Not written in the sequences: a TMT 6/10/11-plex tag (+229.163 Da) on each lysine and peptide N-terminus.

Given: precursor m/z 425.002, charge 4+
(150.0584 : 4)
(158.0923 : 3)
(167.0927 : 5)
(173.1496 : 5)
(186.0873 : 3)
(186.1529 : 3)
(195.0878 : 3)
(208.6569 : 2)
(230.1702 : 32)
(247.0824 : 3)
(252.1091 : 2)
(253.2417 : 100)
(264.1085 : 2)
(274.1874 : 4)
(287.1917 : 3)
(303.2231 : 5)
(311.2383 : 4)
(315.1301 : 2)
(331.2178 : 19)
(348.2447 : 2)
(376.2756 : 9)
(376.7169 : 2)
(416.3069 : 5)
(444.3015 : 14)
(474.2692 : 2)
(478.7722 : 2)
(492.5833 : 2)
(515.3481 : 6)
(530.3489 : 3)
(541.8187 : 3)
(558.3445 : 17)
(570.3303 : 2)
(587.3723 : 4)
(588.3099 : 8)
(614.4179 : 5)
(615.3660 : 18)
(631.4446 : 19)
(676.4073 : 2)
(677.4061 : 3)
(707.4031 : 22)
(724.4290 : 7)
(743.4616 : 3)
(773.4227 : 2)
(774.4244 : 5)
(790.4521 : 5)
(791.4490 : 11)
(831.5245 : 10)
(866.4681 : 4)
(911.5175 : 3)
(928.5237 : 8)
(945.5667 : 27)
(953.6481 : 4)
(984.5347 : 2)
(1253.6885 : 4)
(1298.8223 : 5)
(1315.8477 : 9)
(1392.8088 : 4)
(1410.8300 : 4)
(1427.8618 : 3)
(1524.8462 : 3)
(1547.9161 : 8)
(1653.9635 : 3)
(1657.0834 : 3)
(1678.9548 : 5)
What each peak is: 376.2756 y1, 631.4446 y3, 831.5245 y5, 945.5667 y6, 541.8187 y7++, 570.3303 y8++, 1253.6885 y9, 331.2178 b1, 444.3015 b2, 558.3445 b3, 615.3660 b4, 376.7169 b5++, 866.4681 b6, 515.3481 y2-NH3, 614.4179 y3-NH3, 743.4616 y4-NH3, 303.2231 a1, 416.3069 a2, 530.3489 a3, 587.3723 a4, 315.1301 NAE internal, 230.1702 cleaved tag
Likeliest peptide: TINGHNAEVRK [0.99]
Molecular formula: C67[13C]8H127N21[15N]2O21
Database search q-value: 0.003
Stretches of unproven order: A7-E8, V9-R10

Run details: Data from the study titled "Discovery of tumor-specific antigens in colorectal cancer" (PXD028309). The sample originates from Homo sapiens. Recorded for this sample: material: colon tissue (tumor and matched normal adjacent tissue); clinical group: colorectal cancer patient; extract: MHC class I immunoprecipitation (W6/32); tmt channels: normal adjacent tissue (126) and tumor (127N). Peptides were generated by digestion with trypsin. The measurements were made on Orbitrap Exploris 480.